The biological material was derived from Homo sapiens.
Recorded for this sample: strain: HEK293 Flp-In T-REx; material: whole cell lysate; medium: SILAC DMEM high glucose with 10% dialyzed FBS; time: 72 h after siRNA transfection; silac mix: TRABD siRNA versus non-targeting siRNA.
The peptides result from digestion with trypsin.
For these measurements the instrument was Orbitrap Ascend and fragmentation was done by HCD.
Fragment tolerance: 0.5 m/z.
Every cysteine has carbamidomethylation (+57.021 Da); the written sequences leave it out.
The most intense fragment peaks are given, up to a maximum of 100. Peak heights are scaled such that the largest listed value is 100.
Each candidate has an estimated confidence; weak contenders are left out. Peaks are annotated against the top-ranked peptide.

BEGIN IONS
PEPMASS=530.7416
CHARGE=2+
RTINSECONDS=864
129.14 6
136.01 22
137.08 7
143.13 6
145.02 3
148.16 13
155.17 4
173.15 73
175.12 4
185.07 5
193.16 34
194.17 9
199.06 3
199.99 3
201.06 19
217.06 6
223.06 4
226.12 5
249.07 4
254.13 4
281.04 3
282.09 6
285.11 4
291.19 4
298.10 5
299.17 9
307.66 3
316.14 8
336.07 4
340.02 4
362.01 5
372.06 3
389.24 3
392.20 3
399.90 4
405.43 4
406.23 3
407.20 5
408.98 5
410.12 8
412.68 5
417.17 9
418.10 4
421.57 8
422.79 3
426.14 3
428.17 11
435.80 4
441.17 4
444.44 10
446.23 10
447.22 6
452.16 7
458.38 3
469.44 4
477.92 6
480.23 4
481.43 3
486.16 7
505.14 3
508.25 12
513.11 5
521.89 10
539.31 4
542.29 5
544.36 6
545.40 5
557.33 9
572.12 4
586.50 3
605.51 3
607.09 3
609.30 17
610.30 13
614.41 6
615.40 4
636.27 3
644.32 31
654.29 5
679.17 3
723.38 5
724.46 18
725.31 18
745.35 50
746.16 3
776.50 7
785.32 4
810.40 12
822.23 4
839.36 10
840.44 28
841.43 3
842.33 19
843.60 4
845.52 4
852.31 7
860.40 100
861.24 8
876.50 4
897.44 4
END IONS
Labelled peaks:
m/z 185.07: y1 +R[Label:13C(6)15N(4)]
m/z 299.17: y3 +GG
m/z 428.17: y4 +E
m/z 557.33: y5 +E
m/z 644.32: y6 +S
m/z 745.35: y7 +T
m/z 860.40: y8 +D
m/z 201.06: b2 +SL
m/z 316.14: b3 +D
m/z 417.17: b4 +T
m/z 410.12: y4-18
m/z 842.33: y8-18
m/z 298.10: b3-18
m/z 173.15: a2
m/z 389.24: a4
m/z 521.89: precursor-18^2
m/z 746.16: y7 M+1
m/z 861.24: y8 M+1
Proposed peptides: {"SLDTSEEGGR[Label:13C(6)15N(4)]": 0.99}
Modified residues: a heavy SILAC label on R10; Chemical formula: C34[13C]6H67N9[15N]4O20; Calculated monoisotopic mass: 1059.4708 Da; Precursor mass error: -2.0 ppm; Intensity explained: 42%; Bonds covered: 7 of 9; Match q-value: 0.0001; Protein: Condensin complex subunit 3 (NCAPG, Q9BPX3); Species: Homo sapiens; Observed mass: 1059.469 Da